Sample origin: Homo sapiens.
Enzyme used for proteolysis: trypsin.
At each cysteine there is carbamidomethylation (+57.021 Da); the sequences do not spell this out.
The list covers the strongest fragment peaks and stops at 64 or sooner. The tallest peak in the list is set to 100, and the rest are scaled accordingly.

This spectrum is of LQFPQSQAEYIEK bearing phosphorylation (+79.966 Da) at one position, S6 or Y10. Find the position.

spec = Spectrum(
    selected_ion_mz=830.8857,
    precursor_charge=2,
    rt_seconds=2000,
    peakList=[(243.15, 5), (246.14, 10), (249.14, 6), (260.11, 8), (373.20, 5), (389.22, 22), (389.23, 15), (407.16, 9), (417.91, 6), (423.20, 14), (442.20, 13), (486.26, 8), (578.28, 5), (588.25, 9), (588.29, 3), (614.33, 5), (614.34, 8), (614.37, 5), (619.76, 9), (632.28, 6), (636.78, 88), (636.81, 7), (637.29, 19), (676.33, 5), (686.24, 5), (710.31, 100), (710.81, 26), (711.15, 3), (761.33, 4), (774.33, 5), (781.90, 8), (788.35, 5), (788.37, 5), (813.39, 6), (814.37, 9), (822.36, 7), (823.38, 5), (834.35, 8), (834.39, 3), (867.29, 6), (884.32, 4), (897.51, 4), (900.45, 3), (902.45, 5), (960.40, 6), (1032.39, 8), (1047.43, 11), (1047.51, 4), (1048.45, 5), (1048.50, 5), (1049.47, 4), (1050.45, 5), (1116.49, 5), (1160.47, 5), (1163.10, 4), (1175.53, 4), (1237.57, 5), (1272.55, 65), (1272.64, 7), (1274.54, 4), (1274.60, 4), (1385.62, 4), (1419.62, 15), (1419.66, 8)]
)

y4 at 632.28, y5 at 761.33 and y7 at 960.40 can be explained by Y10 but not by S6. Result: site Y10, LQFPQSQAEY(ph)IEK.

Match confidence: very high
Fragment assignments: 632.28 (y4) | 761.33 (y5) | 960.40 (y7) | 1047.43 (y8) | 588.25 (y9++) | 636.78 (y10++) | 1419.62 (y11) | 710.31 (y11++) | 774.33 (y12++) | 389.22 (b3) | 614.33 (b5) | 900.45 (b8) | 1272.55 (b10) | 1385.62 (b11) | 781.90 (precursor-H3PO4++) | 822.36 (precursor-NH3++)